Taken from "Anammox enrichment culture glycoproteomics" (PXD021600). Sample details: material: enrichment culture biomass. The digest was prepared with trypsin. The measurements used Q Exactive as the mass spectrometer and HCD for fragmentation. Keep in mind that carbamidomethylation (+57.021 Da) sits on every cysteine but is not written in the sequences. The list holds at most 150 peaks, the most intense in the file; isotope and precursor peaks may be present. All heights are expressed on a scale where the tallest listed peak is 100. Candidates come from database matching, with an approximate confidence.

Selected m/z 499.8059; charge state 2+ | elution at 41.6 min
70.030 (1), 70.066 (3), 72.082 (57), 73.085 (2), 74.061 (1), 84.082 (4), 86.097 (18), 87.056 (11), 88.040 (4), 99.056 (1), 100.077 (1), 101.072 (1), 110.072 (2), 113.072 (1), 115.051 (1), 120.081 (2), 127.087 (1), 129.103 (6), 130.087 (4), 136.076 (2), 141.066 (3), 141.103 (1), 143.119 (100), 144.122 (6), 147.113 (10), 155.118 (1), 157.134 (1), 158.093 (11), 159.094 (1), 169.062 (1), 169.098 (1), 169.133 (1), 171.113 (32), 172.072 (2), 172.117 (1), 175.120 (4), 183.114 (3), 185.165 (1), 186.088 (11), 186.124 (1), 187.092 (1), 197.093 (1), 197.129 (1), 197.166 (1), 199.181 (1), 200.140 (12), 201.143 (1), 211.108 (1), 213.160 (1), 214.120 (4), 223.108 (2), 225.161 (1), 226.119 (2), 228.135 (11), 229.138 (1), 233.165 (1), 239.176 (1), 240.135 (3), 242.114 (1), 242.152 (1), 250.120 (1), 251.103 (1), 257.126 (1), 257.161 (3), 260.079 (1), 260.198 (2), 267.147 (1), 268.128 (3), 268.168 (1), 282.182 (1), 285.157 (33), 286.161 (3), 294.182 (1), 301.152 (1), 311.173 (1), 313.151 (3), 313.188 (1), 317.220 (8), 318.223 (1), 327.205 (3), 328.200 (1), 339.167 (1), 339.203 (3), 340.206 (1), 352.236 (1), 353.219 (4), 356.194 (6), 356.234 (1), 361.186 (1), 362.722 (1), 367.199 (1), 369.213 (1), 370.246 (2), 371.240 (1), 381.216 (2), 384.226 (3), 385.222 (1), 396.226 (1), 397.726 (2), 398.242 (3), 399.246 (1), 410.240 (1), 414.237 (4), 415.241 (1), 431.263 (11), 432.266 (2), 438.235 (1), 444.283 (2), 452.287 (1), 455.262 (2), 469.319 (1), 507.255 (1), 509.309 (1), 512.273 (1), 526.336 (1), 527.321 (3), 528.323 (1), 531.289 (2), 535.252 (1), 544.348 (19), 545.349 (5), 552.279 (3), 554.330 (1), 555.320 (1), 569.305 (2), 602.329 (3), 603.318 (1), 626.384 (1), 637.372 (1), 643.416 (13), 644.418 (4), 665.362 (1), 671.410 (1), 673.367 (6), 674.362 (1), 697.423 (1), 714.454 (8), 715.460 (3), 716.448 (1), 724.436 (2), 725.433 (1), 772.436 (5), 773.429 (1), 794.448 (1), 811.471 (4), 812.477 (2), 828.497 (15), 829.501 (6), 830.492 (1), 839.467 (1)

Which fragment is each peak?
y1 (147.113) | y2 (260.198) | y3 (317.220) | y4 (431.263) | y5 (544.348) | y6 (643.416) | y7 (714.454) | y8 (828.497) | b2 (171.113) | b3 (285.157) | b4 (356.194) | b5 (455.262) | y1-H2O (129.103) | y1-NH3 (130.087) | y4-NH3 (414.237) | y5-NH3 (527.321) | y6-NH3 (626.384) | y7-NH3 (697.423) | y8-NH3 (811.471) | b3-H2O (267.147) | b3-NH3 (268.128) | b4-NH3 (339.167) | b5-NH3 (438.235) | b7-NH3 (665.362) | a2 (143.119) | a3 (257.161) | a4 (328.200) | int. NA-CO (158.093) | int. NG (172.072) | int. VL-CO (185.165) | int. NA (186.088) | int. VN-CO (186.124) | int. VL (213.160) | int. VN (214.120) | int. VNAV (384.226) | imm V (72.082) | imm K-NH3 (84.082) | imm L/I (86.097) | imm N (87.056) | imm V M+1 (73.085) | a2 M+1 (144.122) | int. NA-CO M+1 (159.094) | b2 M+1 (172.117) | int. NA M+1 (187.092) | b3 M+1 (286.161) | y3 M+1 (318.223) | y4-NH3 M+1 (415.241) | y4 M+1 (432.266) | y5-NH3 M+1 (528.323) | y5 M+1 (545.349) | y6 M+1 (644.418) | y7 M+1 (715.460) | y8-NH3 M+1 (812.477) | y8 M+1 (829.501)

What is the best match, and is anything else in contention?
- AVNAVLNGIK | firm
Apparently also in the isolation window: NLVAAGLADR, 2+, precursor 500.28. Ions: y1 (175.120) | b2 (228.135) | b3 (327.205) | y3 (361.186) | b4 (398.242) | y5 (531.289) | y6 (602.329) | y7 (673.367) | y8 (772.436)